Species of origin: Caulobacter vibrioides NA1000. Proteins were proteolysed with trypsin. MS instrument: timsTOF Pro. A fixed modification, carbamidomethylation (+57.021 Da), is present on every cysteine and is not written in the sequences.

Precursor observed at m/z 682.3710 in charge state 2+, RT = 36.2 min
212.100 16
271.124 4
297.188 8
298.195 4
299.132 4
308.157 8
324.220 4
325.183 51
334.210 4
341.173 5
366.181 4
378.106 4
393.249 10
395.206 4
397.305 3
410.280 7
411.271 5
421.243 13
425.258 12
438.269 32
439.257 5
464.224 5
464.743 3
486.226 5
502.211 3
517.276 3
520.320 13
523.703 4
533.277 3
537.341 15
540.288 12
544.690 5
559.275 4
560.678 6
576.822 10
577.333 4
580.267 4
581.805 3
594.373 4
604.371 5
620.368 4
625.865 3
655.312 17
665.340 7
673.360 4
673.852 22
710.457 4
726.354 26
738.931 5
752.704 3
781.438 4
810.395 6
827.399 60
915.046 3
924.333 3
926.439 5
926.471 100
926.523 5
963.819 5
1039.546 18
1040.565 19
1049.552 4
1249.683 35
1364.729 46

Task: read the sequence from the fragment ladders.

The uncharged mass of the precursor at m/z 682.3710 (2+) is 1362.727 Da.

y series, read from the C-terminus, starting from water plus a proton (19.018):
y? 425.258: +406.240 = residues left unassigned
y? 540.288: +115.030 = D
y? 655.312: +115.024 = D
y? 726.354: +71.042 = A
y? 827.399: +101.045 = T
y? 926.471: +99.072 = V
y? 1039.546: +113.075 = L/I
y? 1249.683: +210.137 = tentatively L/I + P, order unknown
The gap from the last y ion to the whole peptide (MH+) is 114.05, which corresponds to N

Reading from the N-terminal end, the b series starts at a proton (1.007):
b2 212.100: +211.093 = tentatively N + P, order unknown
b3 325.183: +113.083 = L/I
b4 438.269: +113.086 = L/I
b5 537.341: +99.072 = V

From b 212.100, y 1249.683 and the neutral mass: 97.04 = P

Sequence with mass gaps: NPLLVTADD(406.240 Da). Mass does not tell L from I, so L stands for either.

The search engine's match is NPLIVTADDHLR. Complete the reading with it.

Gap 406.240 -> HLR (406.244)
Its calculated mass is 1362.726 Da, and the precursor gives 1362.727.

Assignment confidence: firm
Ion assignments:
212.100	b2
297.188	a3
308.157	b3-NH3
325.183	b3
421.243	b4-NH3
425.258	y3
438.269	b4
520.320	b5-NH3
537.341	b5
540.288	y4
576.822	y10²⁺
620.368	b6-H2O
655.312	y5
673.360	parent-H2O²⁺
673.852	parent-NH3²⁺
726.354	y6
827.399	y7
926.471	y8
1039.546	y9
1249.683	y11